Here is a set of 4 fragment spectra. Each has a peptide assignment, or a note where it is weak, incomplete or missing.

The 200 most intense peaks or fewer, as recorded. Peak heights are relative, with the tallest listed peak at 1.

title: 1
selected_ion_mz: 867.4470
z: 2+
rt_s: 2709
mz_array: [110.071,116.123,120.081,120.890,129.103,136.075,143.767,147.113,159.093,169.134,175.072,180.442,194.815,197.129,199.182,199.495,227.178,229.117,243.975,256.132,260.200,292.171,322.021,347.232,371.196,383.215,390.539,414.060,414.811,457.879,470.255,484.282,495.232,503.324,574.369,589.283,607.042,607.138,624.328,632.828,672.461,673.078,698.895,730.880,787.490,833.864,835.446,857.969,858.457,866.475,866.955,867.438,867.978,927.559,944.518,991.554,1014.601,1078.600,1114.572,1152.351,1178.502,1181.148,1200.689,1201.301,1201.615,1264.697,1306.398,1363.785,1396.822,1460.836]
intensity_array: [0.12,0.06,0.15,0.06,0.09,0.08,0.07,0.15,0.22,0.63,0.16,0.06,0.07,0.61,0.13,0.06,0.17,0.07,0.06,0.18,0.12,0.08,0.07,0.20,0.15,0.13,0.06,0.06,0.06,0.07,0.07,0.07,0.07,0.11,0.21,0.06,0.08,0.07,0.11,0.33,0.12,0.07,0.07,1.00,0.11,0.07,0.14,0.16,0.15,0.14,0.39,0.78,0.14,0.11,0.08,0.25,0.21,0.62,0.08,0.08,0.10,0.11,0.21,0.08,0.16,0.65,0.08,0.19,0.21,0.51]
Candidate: SSVPVWSGM[Oxidation]NVAGVSLK (99%)
Protein's organism: Homo sapiens
Marked peaks: 129.103 is y1-H2O; 147.113 is y1; 159.093 is Imm-W; 175.072 is b2; 256.132 is b3-H2O; 260.200 is y2; 347.232 is y3; 371.196 is b4; 503.324 is y5; 574.369 is y6; 632.828 is y12^2+; 730.880 is y14^2+; 858.457 is precursor-H2O^2+

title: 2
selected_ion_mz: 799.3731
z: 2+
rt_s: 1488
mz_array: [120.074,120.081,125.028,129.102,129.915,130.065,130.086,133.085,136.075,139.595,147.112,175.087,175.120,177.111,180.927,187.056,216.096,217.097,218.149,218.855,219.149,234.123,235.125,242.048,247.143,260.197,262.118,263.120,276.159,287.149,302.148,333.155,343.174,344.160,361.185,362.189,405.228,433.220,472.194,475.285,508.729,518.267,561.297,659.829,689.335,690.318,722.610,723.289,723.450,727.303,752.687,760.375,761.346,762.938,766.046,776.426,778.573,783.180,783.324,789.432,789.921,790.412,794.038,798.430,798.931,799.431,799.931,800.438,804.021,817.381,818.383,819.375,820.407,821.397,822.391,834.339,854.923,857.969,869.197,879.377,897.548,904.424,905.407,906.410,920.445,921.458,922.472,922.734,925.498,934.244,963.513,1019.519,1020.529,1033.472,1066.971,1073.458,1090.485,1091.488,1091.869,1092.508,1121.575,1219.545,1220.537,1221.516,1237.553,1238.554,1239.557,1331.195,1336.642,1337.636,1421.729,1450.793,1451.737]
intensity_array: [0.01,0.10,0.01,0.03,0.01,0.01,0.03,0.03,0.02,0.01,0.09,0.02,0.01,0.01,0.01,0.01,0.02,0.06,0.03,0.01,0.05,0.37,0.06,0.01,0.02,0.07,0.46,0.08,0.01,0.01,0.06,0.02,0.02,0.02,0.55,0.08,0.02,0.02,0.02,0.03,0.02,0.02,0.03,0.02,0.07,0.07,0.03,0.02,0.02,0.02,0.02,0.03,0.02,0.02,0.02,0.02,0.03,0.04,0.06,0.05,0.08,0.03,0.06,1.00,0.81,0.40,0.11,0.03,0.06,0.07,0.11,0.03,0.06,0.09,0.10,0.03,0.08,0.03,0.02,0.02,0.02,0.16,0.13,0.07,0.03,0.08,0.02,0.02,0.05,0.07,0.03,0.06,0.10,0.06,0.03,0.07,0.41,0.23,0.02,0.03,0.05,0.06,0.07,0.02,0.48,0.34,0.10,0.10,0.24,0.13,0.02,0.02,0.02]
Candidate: NFVFGQSGAGN[Deamidated]NWAK (70%) or NFVFGQ[Deamidated]SGAGNNWAK (20%) or NFVFGQSGAGNN[Deamidated]WAK (5%)
Localization is not certain.
Marked peaks, assuming the first: 120.081 is Imm-F; 129.102 is y1-H2O; 130.086 is y1-NH3; 147.112 is y1; 216.096 is QS internal; 218.149 is y2; 219.149 is FV-CO internal; 234.123 is a2; 235.125 is a2 isotope; 247.143 is FV internal; 262.118 is b2; 263.120 is b2 isotope; 333.155 is FGQ internal; 343.174 is b3-H2O; 344.160 is b3-NH3; 361.185 is b3; 362.189 is b3 isotope; 518.267 is y4; 690.318 is y6; 818.383 is y8; 819.375 is b8-H2O; 905.407 is y9; 906.410 is y9 isotope; 1033.472 is y10; 1073.458 is y11-NH3; 1090.485 is y11; 1091.488 is y11 isotope; 1219.545 is y12-H2O; 1220.537 is y12-NH3; 1237.553 is y12; 1238.554 is y12 isotope; 1239.557 is y12 2nd isotope

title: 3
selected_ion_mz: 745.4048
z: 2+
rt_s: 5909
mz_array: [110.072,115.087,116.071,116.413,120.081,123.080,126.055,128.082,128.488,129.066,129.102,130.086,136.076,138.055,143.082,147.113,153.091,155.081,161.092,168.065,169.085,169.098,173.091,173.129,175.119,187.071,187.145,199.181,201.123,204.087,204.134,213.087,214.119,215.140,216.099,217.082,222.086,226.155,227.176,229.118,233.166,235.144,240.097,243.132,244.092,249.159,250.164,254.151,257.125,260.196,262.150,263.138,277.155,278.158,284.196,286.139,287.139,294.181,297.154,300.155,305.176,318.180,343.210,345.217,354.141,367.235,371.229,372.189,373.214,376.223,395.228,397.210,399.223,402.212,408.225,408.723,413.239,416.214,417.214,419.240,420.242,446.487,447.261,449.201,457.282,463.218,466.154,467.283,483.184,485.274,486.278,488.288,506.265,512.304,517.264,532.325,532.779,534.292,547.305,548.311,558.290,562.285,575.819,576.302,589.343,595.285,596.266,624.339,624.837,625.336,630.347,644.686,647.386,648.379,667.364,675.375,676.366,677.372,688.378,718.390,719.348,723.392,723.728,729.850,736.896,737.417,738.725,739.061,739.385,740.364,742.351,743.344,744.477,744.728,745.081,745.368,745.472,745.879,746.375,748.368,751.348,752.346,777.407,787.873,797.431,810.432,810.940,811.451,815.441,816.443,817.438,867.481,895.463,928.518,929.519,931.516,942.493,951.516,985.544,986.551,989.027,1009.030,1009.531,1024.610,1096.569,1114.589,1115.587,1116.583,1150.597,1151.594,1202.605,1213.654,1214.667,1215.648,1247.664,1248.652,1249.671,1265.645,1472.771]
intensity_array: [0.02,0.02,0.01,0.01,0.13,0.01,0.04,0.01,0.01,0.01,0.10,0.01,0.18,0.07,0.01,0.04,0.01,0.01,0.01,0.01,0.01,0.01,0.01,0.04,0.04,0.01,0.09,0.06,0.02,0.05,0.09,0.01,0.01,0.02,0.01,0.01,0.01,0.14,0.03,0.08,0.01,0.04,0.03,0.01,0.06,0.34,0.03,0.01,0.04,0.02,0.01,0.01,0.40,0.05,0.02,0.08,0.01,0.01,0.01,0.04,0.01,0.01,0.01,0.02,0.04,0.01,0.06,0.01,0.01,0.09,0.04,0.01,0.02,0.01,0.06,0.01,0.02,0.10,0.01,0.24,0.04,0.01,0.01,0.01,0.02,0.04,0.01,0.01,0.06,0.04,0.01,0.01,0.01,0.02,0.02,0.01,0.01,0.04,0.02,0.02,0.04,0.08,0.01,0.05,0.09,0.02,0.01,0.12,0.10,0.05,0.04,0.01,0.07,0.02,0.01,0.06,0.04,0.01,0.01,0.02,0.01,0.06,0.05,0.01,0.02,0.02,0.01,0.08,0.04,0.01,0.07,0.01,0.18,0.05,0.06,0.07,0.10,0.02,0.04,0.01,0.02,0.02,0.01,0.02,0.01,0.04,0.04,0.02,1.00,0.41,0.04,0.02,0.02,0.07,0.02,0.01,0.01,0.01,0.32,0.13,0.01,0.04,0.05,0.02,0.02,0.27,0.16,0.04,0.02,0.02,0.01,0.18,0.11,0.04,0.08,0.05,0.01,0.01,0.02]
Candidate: LYVEGLPEGIPFR (99%)
Protein's organism: Homo sapiens
Marked peaks: 120.081 is Imm-F; 136.076 is Imm-Y; 175.119 is y1; 187.071 is EG internal; 201.123 is VE-CO internal; 229.118 is VE internal; 235.144 is YV-CO internal; 249.159 is a2; 250.164 is a2 isotope; 263.138 is YV internal; 277.155 is b2; 278.158 is b2 isotope; 286.139 is VEG internal; 300.155 is EGL internal; 376.223 is b3; 397.210 is EGLP internal; 399.223 is y7-H2O^2+; 402.212 is y3-NH3; 408.225 is y7^2+; 408.723 is y7^2+ isotope; 419.240 is y3; 420.242 is y3 isotope; 449.201 is YVEG internal; 532.325 is y4; 534.292 is a5; 562.285 is b5; 589.343 is y5; 675.375 is b6; 718.390 is y6; 736.896 is precursor-NH3^2+; 797.431 is y7-H2O; 815.441 is y7; 816.443 is y7 isotope; 928.518 is y8; 929.519 is y8 isotope; 985.544 is y9; 986.551 is y9 isotope; 1096.569 is y10-H2O; 1114.589 is y10; 1115.587 is y10 isotope; 1116.583 is y10 2nd isotope; 1213.654 is y11; 1214.667 is y11 isotope

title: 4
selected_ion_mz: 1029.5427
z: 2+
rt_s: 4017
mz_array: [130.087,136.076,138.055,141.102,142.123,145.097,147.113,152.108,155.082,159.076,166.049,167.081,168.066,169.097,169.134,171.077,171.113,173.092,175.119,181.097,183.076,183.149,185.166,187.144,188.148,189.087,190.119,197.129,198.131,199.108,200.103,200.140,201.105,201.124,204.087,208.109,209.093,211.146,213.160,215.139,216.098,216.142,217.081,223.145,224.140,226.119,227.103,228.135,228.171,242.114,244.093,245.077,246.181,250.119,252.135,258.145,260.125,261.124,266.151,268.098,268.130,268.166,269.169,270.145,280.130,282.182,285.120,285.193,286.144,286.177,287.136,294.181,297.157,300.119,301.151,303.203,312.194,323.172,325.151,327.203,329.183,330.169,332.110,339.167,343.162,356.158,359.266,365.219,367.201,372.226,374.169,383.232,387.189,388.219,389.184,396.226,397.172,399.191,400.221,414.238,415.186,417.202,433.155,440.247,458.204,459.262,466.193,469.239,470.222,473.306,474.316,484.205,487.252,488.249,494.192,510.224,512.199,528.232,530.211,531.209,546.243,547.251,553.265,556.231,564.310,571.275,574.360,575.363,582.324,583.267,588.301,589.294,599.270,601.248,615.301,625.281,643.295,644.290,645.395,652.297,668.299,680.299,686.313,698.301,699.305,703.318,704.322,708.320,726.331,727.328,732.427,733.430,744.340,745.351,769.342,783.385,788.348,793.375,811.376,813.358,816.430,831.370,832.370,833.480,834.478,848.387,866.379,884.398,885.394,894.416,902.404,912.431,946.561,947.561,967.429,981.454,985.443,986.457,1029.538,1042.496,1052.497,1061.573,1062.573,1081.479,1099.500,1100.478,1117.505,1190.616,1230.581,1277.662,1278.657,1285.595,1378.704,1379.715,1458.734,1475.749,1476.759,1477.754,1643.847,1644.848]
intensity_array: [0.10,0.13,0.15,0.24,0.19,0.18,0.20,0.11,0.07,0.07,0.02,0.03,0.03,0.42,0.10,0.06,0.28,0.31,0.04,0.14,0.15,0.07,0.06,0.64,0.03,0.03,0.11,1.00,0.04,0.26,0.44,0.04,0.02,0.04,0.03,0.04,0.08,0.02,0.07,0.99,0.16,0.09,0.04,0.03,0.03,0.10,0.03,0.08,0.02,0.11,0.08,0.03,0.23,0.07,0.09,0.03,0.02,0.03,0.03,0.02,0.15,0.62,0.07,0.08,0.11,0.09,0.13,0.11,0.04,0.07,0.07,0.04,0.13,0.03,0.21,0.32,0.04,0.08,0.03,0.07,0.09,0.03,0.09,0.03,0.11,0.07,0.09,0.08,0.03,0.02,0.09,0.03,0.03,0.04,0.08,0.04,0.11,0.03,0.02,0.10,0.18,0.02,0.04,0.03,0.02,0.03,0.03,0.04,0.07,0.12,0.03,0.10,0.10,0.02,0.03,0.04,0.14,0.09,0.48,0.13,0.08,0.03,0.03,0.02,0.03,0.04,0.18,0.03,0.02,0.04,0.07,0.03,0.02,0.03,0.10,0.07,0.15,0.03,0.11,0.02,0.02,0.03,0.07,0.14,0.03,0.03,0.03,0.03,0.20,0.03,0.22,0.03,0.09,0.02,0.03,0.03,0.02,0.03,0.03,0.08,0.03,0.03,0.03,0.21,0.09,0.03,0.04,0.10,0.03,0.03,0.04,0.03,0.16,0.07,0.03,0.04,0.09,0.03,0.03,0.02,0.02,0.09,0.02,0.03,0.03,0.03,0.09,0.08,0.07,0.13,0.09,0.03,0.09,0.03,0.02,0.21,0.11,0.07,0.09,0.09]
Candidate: LTAQPAPTSEDLTSATNIVK with an M+1 precursor (90%)
Protein's organism: Homo sapiens
Marked peaks: 130.087 is y1-NH3; 147.113 is y1; 187.144 is a2; 188.148 is a2 isotope; 197.129 is b2-H2O; 198.131 is b2-H2O isotope; 215.139 is b2; 216.142 is b2 isotope; 228.171 is y2-H2O; 242.114 is TSA-H2O internal; 246.181 is y2; 252.135 is APT-H2O internal; 260.125 is TSA internal; 266.151 is PAP internal; 268.166 is b3-H2O; 269.169 is b3-H2O isotope; 270.145 is APT internal; 286.177 is b3; 287.136 is ATN internal; 297.157 is AQP internal; 301.151 is TAQ internal; 327.203 is NIV internal; 329.183 is TNI internal; 330.169 is DLT internal; 332.110 is SED internal; 359.266 is y3; 367.201 is PAPT internal; 374.169 is SATN internal; 396.226 is b4-H2O; 400.221 is ATNI internal; 414.238 is b4; 415.186 is PTSE internal; 417.202 is DLTS internal; 433.155 is TSED internal; 473.306 is y4; 530.211 is PTSED internal; 531.209 is PTSED internal isotope; 564.310 is b6-H2O; 574.360 is y5; 575.363 is y5 isotope; 582.324 is b6; 643.295 is PTSEDL internal; 645.395 is y6; 732.427 is y7; 733.430 is y7 isotope; 833.480 is y8; 834.478 is y8 isotope; 946.561 is y9; 947.561 is y9 isotope; 1061.573 is y10; 1062.573 is y10 isotope; 1190.616 is y11; 1277.662 is y12; 1278.657 is y12 isotope; 1378.704 is y13; 1379.715 is y13 isotope; 1458.734 is y14-NH3; 1475.749 is y14; 1476.759 is y14 isotope; 1477.754 is y14 2nd isotope; 1643.847 is y16; 1644.848 is y16 isotope

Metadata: The sample comes from Homo sapiens. Fragmentation by HCD.